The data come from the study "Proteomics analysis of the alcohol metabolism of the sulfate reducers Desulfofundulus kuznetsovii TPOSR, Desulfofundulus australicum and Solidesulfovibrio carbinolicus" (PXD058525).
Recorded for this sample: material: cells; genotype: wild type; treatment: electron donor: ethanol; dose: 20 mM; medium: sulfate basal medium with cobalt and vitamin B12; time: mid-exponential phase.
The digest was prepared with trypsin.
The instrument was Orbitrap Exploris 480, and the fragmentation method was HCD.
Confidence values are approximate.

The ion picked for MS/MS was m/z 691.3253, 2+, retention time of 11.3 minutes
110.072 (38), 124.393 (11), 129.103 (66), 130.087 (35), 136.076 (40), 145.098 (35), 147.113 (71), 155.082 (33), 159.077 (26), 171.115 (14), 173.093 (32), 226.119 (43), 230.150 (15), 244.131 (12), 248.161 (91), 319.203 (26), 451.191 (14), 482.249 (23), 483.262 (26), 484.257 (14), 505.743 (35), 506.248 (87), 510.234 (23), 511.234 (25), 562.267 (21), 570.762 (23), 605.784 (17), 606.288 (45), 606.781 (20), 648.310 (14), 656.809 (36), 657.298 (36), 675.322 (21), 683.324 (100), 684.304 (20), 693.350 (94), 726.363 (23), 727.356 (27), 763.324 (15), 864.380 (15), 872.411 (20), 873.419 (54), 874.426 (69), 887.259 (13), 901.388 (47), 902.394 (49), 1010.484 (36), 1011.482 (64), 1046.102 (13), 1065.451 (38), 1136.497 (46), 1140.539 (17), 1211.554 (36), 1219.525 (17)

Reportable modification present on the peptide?
No, there is none to report.

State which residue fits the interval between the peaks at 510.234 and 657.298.
Here the gap is 147.064, a match for phenylalanine (F) with its residue mass of 147.068.

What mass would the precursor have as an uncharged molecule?
1380.636 Da, which is the difference m/z − 1.00728 multiplied by 2.

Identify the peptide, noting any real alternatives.
ATAEHFNEYATK (prob. 99%)

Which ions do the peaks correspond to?
248.161 y2 | 147.113 y1 | 129.103 y1-H2O | 226.119 b3-H2O | 136.076 immonium Y | 110.072 immonium H | 657.298 b6 | 130.087 y1-NH3 | 145.098 a2 | 155.082 b2-H2O | 173.093 b2 | 319.203 y3 | 510.234 b5 | 872.411 y7 | 230.150 y2-H2O | 244.131 b3

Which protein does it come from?
Uncharacterized protein (C3Y92_14270, A0A4P6HMP6, Solidesulfovibrio carbinolicus), residues 32 to 43.

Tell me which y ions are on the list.
y1, y2, y3 and y7.

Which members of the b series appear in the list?
b2, b3, b5 and b6.